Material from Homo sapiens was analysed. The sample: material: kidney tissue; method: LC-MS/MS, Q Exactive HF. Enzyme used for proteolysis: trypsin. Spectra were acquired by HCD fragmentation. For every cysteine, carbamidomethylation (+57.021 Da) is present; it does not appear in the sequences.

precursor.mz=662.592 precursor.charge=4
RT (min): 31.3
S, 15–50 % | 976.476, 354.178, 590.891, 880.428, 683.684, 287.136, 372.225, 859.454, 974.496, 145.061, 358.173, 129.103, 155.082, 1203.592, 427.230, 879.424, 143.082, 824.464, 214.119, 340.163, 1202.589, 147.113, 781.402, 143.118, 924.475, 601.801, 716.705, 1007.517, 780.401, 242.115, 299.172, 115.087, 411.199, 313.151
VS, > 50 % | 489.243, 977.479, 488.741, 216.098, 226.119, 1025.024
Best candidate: SGAAAAAVTTETAQ(+0.98)HAQGAKPQVQPQK
Confidence: toss-up
Could also be: SGAAAAAVTTETAQHAQ(+0.98)GAKPQVQPQK (toss-up)
Protein match: Ferrochelatase, mitochondrial (FECH, P22830)
Protein's organism: Homo sapiens
What each peak is, assuming the first: y1 +K = 147.11; y3 +PQ = 372.23; y7 = 824.46; y16++ = 859.45; y18++ +TE = 974.50; b2 +SG = 145.06; b3 +A = 216.10; b4 +A = 287.14; b5 +A = 358.17; y1-H2O = 129.10; b5-H2O = 340.16; b6-H2O = 411.20; internal-AAA = 214.12; internal-QPQ = 354.18
Further peaks fit a co-eluting peptide: IGQQPQQPGAPPQQDYTK [z=3] - b3 = 299.17; b4 = 427.23; b7 = 780.40; y7 = 879.42; y8 = 976.48